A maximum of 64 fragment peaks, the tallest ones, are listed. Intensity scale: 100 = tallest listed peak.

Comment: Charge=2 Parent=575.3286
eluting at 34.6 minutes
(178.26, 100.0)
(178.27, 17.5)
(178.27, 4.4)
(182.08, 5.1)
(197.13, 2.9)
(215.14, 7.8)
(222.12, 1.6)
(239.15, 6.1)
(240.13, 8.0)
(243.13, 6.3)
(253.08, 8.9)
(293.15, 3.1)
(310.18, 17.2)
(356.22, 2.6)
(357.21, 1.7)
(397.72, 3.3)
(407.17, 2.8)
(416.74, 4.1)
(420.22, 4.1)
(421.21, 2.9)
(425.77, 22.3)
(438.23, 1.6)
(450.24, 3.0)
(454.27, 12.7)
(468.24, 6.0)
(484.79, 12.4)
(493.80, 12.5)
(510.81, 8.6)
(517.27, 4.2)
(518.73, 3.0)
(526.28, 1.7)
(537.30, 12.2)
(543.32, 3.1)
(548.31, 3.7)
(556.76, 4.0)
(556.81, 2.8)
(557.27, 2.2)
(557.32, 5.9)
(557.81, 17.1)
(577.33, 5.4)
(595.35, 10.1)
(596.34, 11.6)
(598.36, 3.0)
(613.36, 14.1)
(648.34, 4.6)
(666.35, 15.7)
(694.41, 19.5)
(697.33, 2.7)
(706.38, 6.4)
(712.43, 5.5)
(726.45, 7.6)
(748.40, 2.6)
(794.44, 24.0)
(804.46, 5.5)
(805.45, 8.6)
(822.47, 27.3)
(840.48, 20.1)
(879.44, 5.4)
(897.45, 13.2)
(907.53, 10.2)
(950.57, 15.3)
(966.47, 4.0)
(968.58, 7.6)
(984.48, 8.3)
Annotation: y1 = 182.08, a2 = 215.14, b2 = 243.13, y2-NH3 = 293.15, y2 = 310.18, b3 = 356.22, int KEV = 357.21, y6++ = 397.72, y3-H2O = 420.22, y3-NH3 = 421.21, y3 = 438.23, y7++ = 454.27, b8++ = 484.79, y8++ = 510.81, y4 = 537.30, b5-H2O = 595.35, y5-H2O = 648.34, y5 = 666.35, b6-H2O = 694.41, b6 = 712.43, y6 = 794.44, b7-H2O = 822.47, b7 = 840.48, y7 = 907.53, b8-H2O = 950.57, b8 = 968.58
Plausible peptides: {"ELIKEVQKY": "very strong"}
Modified residues: none; Mass error: -1.3 ppm; Cleavages seen: 8 of 8; Protein: F-BAR domain only protein 2 (FCHO2, Q0JRZ9); Protein positions: 96-104; Taxon: Homo sapiens; Precursor neutral mass: 1148.643 Da; Order not shown by the fragments: none

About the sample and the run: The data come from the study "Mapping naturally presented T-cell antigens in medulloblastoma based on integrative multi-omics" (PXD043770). The sample was sourced from Homo sapiens. Sample conditions: material: brain tumor tissue; clinical group: medulloblastoma; extract: HLA class I immunoprecipitation (W6/32). Data were acquired on peptides that had not been treated with a protease. Note that the data were acquired on Orbitrap Fusion Lumos with CID fragmentation.